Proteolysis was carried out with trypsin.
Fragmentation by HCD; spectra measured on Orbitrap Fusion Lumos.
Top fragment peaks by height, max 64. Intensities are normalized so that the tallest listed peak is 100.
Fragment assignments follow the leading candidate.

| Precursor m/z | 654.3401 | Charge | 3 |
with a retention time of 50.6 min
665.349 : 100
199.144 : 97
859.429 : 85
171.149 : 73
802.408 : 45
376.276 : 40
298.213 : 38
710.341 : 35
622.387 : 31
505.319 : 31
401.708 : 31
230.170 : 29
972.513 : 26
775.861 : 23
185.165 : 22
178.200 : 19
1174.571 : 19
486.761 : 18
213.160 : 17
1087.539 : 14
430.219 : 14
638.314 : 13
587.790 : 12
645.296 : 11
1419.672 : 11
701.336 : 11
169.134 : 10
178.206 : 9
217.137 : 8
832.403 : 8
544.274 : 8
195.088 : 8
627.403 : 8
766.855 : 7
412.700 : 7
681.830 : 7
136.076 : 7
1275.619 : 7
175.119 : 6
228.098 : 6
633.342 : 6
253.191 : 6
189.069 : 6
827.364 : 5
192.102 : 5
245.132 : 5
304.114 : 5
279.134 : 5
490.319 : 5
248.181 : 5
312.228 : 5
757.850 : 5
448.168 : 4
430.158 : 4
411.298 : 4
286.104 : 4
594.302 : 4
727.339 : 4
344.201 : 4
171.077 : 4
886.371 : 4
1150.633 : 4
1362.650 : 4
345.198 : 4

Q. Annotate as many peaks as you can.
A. y1 +K[+229.1629] at 376.276, y2 +E at 505.319, y3 +C[+57.0215] at 665.349, y4 +H at 802.408, y4++ at 401.708, y5 +G at 859.429, y5++ at 430.219, y6 +L at 972.513, y6++ at 486.761, y7 +D at 1087.539, y7++ at 544.274, y8 +S at 1174.571, y8++ at 587.790, y9 +T at 1275.619, y9++ at 638.314, y10 +S at 1362.650, y10++ at 681.830, y11 +G at 1419.672, y11++ at 710.341, y12++ +M at 775.861, y13++ +L at 832.403, b2 +VV at 199.144, b3 +V at 298.213, b4 +L at 411.298, y11-H2O++ at 701.336, y12-H2O++ at 766.855, a2 at 171.149, VL-CO internal at 185.165, MG internal at 189.069, GH internal at 195.088, VL internal at 213.160, LM-CO internal at 217.137, LM internal at 245.132, TSD-H2O internal at 286.104, TSD internal at 304.114, VVL internal at 312.228, VLM internal at 344.201, tag ion at 230.170

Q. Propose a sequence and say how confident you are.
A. VVVLMGSTSDLGHC[+57.0215]EK[+229.1629]
Posterior probability: 0.99